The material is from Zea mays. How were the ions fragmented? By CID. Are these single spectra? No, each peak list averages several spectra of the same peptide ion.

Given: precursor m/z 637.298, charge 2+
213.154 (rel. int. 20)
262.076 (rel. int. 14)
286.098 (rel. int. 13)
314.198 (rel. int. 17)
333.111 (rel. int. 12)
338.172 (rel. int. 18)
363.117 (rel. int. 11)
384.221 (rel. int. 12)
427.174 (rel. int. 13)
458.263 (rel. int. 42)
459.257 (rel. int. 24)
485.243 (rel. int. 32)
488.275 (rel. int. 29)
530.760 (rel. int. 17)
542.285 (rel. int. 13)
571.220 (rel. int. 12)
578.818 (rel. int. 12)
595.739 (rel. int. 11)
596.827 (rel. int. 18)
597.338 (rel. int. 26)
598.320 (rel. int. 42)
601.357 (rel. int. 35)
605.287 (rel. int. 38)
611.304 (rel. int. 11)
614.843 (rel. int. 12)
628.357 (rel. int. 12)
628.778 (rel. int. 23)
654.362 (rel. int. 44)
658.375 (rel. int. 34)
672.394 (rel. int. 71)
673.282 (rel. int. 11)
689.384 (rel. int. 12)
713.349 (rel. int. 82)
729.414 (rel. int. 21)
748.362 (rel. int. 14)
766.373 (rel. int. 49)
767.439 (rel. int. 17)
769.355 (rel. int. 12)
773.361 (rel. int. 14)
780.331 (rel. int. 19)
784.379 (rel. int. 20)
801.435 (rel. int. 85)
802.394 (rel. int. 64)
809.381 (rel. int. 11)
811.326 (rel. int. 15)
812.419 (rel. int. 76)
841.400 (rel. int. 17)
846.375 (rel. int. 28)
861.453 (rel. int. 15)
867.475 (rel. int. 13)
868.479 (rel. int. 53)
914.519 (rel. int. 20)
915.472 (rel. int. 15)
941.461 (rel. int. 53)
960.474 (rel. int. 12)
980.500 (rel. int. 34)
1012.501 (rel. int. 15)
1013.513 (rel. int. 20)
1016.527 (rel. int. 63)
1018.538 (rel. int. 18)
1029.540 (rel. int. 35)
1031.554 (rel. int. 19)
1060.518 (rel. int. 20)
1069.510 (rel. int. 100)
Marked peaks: y2 +YR (338.172), y3 +F (485.243), y4 +L (598.320), y5 +D (713.349), y6 +V (812.419), y7 +E (941.461), y8 +A (1012.501), y9 +G (1069.510), b3 +GM(+15.99)G (262.076), b4 +A (333.111), precursor-CH4SO²⁺ (605.287), precursor-NH3²⁺ (628.778)
Proposed peptide: GM(+15.99)GAEVDLFYR
Posterior probability: 99%
Other possibilities: none in contention
Mods: oxidation on M2
Elemental formula: C56H84N14O18S
Bonds covered: 8 of 10
Residues whose order the peaks leave open: G1-M2, Y10-R11